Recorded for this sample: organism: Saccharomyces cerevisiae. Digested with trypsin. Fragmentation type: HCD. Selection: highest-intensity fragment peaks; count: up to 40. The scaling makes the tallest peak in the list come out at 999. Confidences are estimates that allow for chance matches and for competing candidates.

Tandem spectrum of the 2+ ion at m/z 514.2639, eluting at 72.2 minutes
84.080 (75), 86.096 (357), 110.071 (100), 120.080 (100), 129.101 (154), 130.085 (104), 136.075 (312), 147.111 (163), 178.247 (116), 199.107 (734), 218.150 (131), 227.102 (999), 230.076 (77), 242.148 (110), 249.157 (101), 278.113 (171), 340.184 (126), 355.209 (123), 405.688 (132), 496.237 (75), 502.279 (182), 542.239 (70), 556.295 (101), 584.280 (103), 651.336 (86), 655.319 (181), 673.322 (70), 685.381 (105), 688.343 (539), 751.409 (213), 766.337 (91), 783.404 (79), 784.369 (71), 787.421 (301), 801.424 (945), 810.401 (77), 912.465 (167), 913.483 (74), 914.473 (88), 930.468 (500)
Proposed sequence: PELGEFHAK
Reliability: 99%
Modified residues: none
Calculated monoisotopic mass: 1026.5134 Da
Precursor mass error: -0.2 ppm
Cleavages seen: 7 of 8
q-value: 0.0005
Stretches of unproven order: G4-E5
Ions assigned:
mz,ion
84.08,imm. K-NH3
86.10,imm. L/I
110.07,imm. H
120.08,imm. F
129.10,y1-H2O
130.09,y1-NH3
147.11,y1
199.11,a2
218.15,y2
227.10,b2
340.18,b3
355.21,y3
405.69,b7++
502.28,y4
655.32,b6-H2O
673.32,b6
688.34,y6
783.40,y7-H2O
801.42,y7
912.47,y8-H2O
930.47,y8